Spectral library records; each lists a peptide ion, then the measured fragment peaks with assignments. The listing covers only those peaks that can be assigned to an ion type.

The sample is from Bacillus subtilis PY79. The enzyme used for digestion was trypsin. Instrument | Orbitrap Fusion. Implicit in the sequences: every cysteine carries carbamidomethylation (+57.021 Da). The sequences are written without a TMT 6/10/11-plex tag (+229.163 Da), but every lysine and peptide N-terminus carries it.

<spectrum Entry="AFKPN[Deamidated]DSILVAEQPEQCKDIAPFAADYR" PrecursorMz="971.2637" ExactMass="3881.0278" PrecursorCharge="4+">
<mz_values>136.076 175.119 217.134 230.171 245.129 273.213 301.208 316.167 321.156 338.183 355.162 448.277 502.232 717.419 761.383 777.541 805.536 839.407 910.444 987.480 1017.616 1023.529 1132.636 1138.559 1191.680 1219.666 1304.768 1332.760 1417.850 1445.851 1516.915 1544.915 1615.948 1744.992 1783.903 1873.051 2010.001 2338.143</mz_values>
<intensity_values>65 132 39 560 52 49 113 46 78 999 41 106 42 39 43 166 281 242 153 143 948 254 741 63 82 396 469 483 185 643 62 330 170 129 68 40 254 61</intensity_values>
<ion>"Y immonium" "y1" "int PF-CO" "whole tag" "int PF" "a1" "b1" "int APF" "y2-NH3" "y2" "int EQP" "b2" "int PFAAD" "int FKPN[Deamidated]" "int QCKD" "a3" "b3" "y7" "y8" "int PEQCKD" "b5" "y9" "b6" "y10" "a7" "b7" "a8" "b8" "a9" "b9" "a10" "b10" "b11" "b12" "y13" "b13" "y15" "y18"</ion>
</spectrum>
Probability: 98%

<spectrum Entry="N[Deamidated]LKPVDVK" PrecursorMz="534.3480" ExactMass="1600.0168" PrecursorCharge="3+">
<mz_values>230.171 345.198 376.277 408.275 475.346 590.372 786.495 787.546 815.541 1126.689 1143.750 1256.838</mz_values>
<intensity_values>999 650 751 469 322 112 461 92 103 597 98 935</intensity_values>
<ion>"whole tag" "b1" "y1" "b3++" "y2" "y3" "y5" "a3" "b3" "b6" "y6" "y7"</ion>
</spectrum>
Probability: 99%

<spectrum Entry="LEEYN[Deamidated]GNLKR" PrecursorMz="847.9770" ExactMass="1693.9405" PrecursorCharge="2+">
<mz_values>175.119 230.171 315.260 343.255 444.303 466.281 472.298 515.351 532.379 573.346 601.341 642.415 645.463 736.409 742.479 764.404 799.501 816.527 839.467 879.432 914.529 931.554 1050.495 1077.593 1094.617 1223.660 1334.702 1352.703 1520.833</mz_values>
<intensity_values>168 637 147 168 73 32 194 35 26 105 237 71 25 58 38 98 259 999 71 395 86 158 42 24 100 59 23 66 47</intensity_values>
<ion>"y1" "whole tag" "a1" "b1" "a2" "y6++" "b2" "y2-NH3" "y2" "a3" "b3" "int GNLK" "y3" "a4" "y4-NH3" "b4" "y5-NH3" "y5" "precursor-NH3++" "b5" "y6-NH3" "y6" "b7" "y7-NH3" "y7" "y8" "y9-H2O" "y9" "b9"</ion>
</spectrum>
Probability: 99%

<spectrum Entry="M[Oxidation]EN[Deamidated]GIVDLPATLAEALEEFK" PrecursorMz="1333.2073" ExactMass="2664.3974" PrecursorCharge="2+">
<mz_values>230.171 252.135 270.146 272.125 376.277 377.207 383.231 385.210 442.252 454.268 506.250 523.346 557.279 583.311 614.301 621.278 634.379 652.389 678.299 727.385 781.432 791.385 826.453 894.516 941.480 965.553 1005.479 1054.565 1094.596 1118.563 1165.633 1222.653 1278.714 1379.763 1547.855 1660.937</mz_values>
<intensity_values>370 68 58 21 204 40 30 31 195 35 37 246 999 40 160 151 31 196 39 134 137 40 82 122 569 134 108 169 74 75 97 20 52 33 89 20</intensity_values>
<ion>"whole tag" "int PAT-H2O" "int PAT" "int AEA" "y1" "b1" "int LPAT" "int N[Deamidated]GIV" "b2-CH4SO" "int PATLA" "b2" "y2" "b3-CH4SO" "int PATLAE" "b4-CH4SO" "b3" "y3-H2O" "y3" "b4" "b5-CH4SO" "y4" "b5" "b6-CH4SO" "y5" "b7-CH4SO" "y6" "b7" "b8-CH4SO" "y7" "b8" "y8" "b10-CH4SO" "y9" "y10" "y12" "y13"</ion>
</spectrum>
Probability: 99%